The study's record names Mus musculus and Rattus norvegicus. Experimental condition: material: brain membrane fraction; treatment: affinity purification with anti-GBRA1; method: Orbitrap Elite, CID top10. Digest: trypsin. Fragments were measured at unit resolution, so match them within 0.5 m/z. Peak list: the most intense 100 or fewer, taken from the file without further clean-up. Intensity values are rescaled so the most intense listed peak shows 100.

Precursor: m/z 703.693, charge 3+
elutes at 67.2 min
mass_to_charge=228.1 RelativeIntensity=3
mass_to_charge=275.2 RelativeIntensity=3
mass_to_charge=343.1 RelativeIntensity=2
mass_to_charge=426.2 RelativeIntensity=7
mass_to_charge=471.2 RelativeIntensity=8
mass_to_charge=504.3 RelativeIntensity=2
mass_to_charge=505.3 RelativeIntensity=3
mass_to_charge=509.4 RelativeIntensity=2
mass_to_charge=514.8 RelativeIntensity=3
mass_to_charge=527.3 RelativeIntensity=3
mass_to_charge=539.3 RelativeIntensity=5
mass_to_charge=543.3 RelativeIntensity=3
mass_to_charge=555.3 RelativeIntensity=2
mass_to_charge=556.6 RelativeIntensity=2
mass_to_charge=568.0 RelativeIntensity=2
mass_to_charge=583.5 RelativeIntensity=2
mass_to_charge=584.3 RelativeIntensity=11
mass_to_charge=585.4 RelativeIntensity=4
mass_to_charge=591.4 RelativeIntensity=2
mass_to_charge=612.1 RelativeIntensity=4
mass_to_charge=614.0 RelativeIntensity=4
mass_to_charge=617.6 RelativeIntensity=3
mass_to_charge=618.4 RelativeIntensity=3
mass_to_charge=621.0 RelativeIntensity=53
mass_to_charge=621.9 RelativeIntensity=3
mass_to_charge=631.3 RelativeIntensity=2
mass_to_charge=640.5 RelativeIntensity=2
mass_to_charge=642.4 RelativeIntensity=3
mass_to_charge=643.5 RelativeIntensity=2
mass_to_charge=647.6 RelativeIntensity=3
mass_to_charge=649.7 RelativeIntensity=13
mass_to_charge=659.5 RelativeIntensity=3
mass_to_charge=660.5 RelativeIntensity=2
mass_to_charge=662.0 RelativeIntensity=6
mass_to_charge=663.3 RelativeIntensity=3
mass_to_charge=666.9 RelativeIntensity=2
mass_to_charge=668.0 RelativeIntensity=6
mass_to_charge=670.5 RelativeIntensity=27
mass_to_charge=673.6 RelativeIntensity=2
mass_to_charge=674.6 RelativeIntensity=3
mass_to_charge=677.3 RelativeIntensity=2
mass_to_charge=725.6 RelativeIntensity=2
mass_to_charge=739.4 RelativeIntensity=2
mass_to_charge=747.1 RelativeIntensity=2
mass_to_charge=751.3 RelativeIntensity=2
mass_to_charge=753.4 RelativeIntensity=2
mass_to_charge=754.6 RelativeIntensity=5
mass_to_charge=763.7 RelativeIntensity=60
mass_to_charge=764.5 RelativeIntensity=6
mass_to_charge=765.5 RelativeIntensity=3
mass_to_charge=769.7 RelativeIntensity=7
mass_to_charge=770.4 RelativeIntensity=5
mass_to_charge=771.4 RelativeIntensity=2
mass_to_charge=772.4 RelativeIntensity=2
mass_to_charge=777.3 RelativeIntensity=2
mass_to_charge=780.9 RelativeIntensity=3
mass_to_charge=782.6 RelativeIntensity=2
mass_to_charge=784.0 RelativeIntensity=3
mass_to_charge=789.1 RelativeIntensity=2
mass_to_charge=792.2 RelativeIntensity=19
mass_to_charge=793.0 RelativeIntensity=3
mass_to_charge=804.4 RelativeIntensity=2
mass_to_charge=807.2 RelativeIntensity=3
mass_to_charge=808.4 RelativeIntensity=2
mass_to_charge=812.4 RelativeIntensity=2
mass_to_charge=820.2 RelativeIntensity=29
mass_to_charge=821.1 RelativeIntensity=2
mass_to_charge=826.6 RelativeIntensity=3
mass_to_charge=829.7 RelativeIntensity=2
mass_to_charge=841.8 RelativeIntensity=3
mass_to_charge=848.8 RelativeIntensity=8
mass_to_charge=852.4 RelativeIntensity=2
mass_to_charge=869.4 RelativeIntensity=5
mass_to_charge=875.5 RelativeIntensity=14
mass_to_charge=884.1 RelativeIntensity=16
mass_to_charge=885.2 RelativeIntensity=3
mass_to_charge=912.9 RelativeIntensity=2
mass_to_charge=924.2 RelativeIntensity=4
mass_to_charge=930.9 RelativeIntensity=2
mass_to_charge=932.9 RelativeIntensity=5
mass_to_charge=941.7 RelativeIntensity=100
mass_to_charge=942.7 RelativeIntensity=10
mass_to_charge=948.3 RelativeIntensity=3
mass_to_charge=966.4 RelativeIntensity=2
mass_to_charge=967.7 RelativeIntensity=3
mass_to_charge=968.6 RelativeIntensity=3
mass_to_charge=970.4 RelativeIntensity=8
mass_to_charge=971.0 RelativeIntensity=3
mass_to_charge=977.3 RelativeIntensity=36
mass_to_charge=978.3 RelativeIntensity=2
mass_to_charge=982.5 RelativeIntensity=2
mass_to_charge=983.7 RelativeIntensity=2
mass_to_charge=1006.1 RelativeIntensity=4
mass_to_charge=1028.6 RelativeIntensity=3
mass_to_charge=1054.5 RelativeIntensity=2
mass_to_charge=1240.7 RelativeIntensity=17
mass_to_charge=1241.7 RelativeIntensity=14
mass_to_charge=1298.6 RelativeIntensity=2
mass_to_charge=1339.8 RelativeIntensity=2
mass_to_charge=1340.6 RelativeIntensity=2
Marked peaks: 228.1: b2, 275.2: y2, 343.1: b3, 471.2: b4, 504.3: y4, 514.8: y8^2, 584.3: b5, 585.4: b5 M+1, 621.0: y10^2, 670.5: y11^2, 763.7: y12^2, 770.4: b6, 771.4: b6 M+1, 820.2: y13^2, 869.4: b7, 884.1: y14^2, 941.7: y15^2, 977.3: y16^2, 1028.6: y8, 1240.7: y10, 1241.7: y10 M+1, 1339.8: y11, 1340.6: y11 M+1
What it could be:
1) [Carbamidomethyl]-VADQLWVPDTYFLNDKK (prob. 85%)
Mods: carbamidomethylation on the N-terminus | Chemical formula: C98H145N23O29 | Monoisotopic mass: 2108.0579 Da | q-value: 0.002 | Residues the ladder does not order: P8-D9, T10-L13, N14-D15